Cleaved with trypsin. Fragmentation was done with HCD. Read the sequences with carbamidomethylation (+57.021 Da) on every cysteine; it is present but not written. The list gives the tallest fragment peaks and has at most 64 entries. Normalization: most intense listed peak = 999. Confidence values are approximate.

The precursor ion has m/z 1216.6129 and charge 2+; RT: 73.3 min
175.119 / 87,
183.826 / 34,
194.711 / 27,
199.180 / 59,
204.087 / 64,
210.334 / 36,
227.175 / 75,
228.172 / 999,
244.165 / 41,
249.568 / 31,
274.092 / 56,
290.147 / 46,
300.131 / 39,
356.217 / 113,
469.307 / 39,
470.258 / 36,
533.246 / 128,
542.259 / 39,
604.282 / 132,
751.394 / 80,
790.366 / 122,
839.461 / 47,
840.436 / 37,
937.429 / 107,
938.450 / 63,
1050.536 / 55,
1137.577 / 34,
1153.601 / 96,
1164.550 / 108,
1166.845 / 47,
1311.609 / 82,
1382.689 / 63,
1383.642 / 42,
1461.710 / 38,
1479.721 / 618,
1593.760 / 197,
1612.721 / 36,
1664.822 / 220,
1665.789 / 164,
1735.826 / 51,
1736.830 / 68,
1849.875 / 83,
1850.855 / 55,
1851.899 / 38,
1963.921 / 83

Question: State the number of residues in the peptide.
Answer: 21 residues in total.

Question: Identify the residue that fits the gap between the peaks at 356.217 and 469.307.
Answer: The gap is 113.090, which matches leucine or isoleucine (L/I), residue mass 113.084.

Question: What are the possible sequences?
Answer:
  LLELNNAANPAFNLFWAGWDR - 0.99

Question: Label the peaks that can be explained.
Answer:
1479.721: y12
1664.822: y14
1593.760: y13
604.282: y5
533.246: y4
790.366: y6
356.217: b3
1164.550: y9
937.429: y7
175.119: y1
1849.875: y16
1963.921: y17
1311.609: y10
751.394: b7-NH3
227.175: b2
1736.830: y15+i
1382.689: b13
199.180: a2
1735.826: y15
839.461: b8
290.147: y2
469.307: b4
300.131: internal NNA
1461.710: y12-H2O
470.258: internal LELN

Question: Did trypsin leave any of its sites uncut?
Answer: No.